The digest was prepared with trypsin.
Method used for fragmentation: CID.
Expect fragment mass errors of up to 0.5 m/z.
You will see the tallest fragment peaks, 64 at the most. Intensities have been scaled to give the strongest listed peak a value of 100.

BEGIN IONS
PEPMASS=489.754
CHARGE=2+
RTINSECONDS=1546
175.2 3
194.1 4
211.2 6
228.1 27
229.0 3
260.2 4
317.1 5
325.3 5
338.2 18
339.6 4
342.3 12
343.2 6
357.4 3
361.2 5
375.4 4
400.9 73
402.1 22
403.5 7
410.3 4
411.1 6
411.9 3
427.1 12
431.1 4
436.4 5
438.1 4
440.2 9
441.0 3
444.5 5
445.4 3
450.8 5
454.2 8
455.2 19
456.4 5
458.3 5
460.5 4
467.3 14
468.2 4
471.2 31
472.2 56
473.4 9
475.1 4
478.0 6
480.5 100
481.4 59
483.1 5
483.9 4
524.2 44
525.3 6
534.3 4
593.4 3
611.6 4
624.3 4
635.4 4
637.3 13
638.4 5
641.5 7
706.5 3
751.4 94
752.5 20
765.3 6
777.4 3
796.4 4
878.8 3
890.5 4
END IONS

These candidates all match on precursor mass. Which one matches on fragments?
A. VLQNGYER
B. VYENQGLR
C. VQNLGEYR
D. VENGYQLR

C. Counting the matched b and y ions gives 6 for A, 3 for B, 11 for C and 5 for D.

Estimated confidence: 0.99
Matched peaks:
175.2  y1
338.2  y2
467.3  y3
524.2  y4
637.3  y5
751.4  y6
440.2  y7 2+
228.1  b2
342.3  b3
455.2  b4
641.5  b6
211.2  b2-NH3
438.1  b4-NH3
624.3  b6-NH3
480.5  precursor-H2O 2+
456.4  b4 iso1
468.2  y3 iso1
525.3  y4 iso1
638.4  y5 iso1
752.5  y6 iso1